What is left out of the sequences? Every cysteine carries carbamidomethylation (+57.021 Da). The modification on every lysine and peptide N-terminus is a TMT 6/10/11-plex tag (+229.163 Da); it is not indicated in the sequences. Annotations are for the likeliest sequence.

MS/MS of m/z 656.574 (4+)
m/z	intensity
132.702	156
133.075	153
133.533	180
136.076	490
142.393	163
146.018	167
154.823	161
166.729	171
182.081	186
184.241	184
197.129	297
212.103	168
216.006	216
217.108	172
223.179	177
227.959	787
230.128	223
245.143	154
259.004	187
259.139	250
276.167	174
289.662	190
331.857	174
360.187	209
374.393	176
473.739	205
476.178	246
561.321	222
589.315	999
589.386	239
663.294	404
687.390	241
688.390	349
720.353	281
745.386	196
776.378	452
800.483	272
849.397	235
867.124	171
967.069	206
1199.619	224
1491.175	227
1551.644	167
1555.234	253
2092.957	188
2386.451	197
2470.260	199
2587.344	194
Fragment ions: 276.167 y2 +TR; 663.294 y5 +EEE; 776.378 y6 +L; 589.315 b4; 720.353 b5 +M; 849.397 b6 +E; 259.139 y2-NH3; 561.321 a4; 476.178 internal MESQ
Putative IDs:
#1 SASNMESQLTEAQQLLEEETR (confidence 90%)
Formula: C104[13C]4H180N29[15N]O43S
Calculated monoisotopic mass: 2622.2646 Da
Measured neutral mass: 2622.267 Da
Order not fixed by the main ion series: S1-N4, S7-L15, T20-R21

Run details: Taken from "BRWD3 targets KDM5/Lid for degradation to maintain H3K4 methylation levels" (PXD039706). Taxonomy: Drosophila melanogaster. Recorded for this sample: material: embryos; time: 18-24 h after egg laying; extract: anti-HA immunoprecipitation; mixed conditions: BRWD3-HA IP and Oregon-R control IP, 3 replicates each. Enzymatic digestion was performed using trypsin. Peptides were fragmented with HCD and the spectra were recorded on Orbitrap Fusion.